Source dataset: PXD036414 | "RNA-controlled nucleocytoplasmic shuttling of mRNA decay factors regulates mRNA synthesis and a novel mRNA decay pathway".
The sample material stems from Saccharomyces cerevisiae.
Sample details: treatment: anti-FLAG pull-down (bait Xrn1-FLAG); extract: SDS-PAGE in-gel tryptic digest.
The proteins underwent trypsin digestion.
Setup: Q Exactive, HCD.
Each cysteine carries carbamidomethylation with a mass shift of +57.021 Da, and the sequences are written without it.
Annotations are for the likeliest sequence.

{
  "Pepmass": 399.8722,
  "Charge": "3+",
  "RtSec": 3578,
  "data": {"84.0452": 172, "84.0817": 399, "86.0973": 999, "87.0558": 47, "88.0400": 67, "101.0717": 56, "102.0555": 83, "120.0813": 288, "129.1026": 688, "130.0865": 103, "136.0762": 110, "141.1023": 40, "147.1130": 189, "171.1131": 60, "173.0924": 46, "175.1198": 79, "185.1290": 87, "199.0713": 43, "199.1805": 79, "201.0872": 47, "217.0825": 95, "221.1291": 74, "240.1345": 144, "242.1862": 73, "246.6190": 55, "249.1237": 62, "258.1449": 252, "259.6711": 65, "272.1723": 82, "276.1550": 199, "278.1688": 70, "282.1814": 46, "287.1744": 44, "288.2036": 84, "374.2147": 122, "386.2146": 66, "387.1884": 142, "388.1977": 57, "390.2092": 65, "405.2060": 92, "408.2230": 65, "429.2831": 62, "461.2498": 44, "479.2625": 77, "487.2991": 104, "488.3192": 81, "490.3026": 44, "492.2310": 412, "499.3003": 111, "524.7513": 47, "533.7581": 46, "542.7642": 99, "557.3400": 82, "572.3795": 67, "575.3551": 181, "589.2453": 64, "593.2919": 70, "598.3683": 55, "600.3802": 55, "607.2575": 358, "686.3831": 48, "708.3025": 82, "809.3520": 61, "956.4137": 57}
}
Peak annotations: 147.1130 is y1 +K | 276.1550 is y2 +E | 492.2310 is y4 +SE | 246.6190 is y4(2+) | 607.2575 is y5 +D | 708.3025 is y6 +T | 809.3520 is y7 +T | 956.4137 is y8 +F | 542.7642 is y9(2+) +K | 242.1862 is b2 +LK | 490.3026 is b4 +FT | 129.1026 is y1-H2O | 130.0865 is y1-NH3 | 258.1449 is y2-H2O | 387.1884 is y3-H2O | 589.2453 is y5-H2O | 533.7581 is y9-H2O(2+) | 287.1744 is b5-H2O(2+) | 199.0713 is internal TD-H2O | 217.0825 is internal TD | 221.1291 is internal FT-CO | 249.1237 is internal FT | 84.0452 is imm(E-H2O) | 84.0817 is imm(K-NH3) | 86.0973 is imm(L/I) | 88.0400 is imm(D) | 102.0555 is imm(E) | 120.0813 is imm(F)
Leading candidate: LKFTTDSEEK (99%)
Precursor mass error: +1.9 ppm | Share of listed intensity explained: 66% | Backbone bonds with an ion: 8 of 9 | Protein: 5'-3' exoribonuclease 1 (XRN1, P22147) | Position in protein: 520-529 | Species: Saccharomyces cerevisiae | Precursor neutral mass: 1196.595 Da | Residues the ladder does not order: S7-E8